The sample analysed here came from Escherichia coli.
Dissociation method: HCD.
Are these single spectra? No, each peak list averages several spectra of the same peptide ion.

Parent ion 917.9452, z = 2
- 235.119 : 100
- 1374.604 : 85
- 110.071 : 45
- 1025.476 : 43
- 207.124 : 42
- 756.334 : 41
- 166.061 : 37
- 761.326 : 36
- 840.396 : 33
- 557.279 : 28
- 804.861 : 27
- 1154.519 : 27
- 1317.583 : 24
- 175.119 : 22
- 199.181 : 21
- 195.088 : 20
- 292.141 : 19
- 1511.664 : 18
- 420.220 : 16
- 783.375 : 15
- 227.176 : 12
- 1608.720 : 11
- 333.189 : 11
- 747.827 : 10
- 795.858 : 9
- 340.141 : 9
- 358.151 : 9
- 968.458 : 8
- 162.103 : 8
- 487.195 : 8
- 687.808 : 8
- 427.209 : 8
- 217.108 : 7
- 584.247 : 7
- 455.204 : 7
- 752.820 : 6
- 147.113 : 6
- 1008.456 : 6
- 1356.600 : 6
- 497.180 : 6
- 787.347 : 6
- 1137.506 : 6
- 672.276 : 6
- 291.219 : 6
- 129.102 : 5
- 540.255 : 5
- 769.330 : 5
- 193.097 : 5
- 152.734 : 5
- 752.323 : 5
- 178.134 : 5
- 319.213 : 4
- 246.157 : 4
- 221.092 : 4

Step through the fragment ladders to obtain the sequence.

The precursor has m/z 917.9452 and charge 2+, which gives a neutral mass of 1833.876 Da.

y-ion ladder, read starting at the C-terminus, from H2O plus a proton (19.018):
y1 175.119: +156.101 = R
y2 246.157: +71.038 = A
y3 333.189: +87.032 = S
y4 420.220: +87.031 = S
y5 557.279: +137.059 = H
y7 783.375: +226.096 = perhaps E + P (order unknown)
y8 840.396: +57.021 = G
y9 968.458: +128.062 = Q
y10 1025.476: +57.018 = G
y11 1154.519: +129.043 = E
y12 1317.583: +163.064 = Y
y13 1374.604: +57.021 = G
y14 1511.664: +137.060 = H
y15 1608.720: +97.056 = P
From the last y ion to the whole peptide (MH+): 226.16 = tentatively L/I + L/I

That gives <gap 226.16>PHGYEGQG<gap 226.096>HSSAR; these steps do not settle the rest.

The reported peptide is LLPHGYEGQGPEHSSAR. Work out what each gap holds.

LL accounts for the 226.16 gap (calc. 226.168).
PE accounts for the 226.096 gap (calc. 226.095).
Total: 1833.876 Da calculated, 1833.876 Da from the precursor.

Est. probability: 99%
Peak annotations: 110.07 [imm H]; 175.12 [y1]; 193.10 [int GY-CO]; 195.09 [int HG]; 199.18 [a2]; 207.12 [int PH-CO]; 221.09 [int GY]; 227.18 [b2]; 235.12 [int PH]; 246.16 [y2]; 292.14 [int PHG]; 333.19 [y3]; 358.15 [int HGY]; 420.22 [y4]; 455.20 [int PHGY]; 487.20 [int HGYE]; 540.26 [y5-NH3]; 557.28 [y5]; 584.25 [int PHGYE]; 687.81 [y13++]; 747.83 [y14-NH3++]; 756.33 [y14++]; 783.38 [y7]; 795.86 [y15-H2O++]; 804.86 [y15++]; 840.40 [y8]; 968.46 [y9]; 1008.46 [y10-NH3]; 1025.48 [y10]; 1154.52 [y11]; 1317.58 [y12]; 1356.60 [y13-H2O]; 1374.60 [y13]; 1511.66 [y14]; 1608.72 [y15]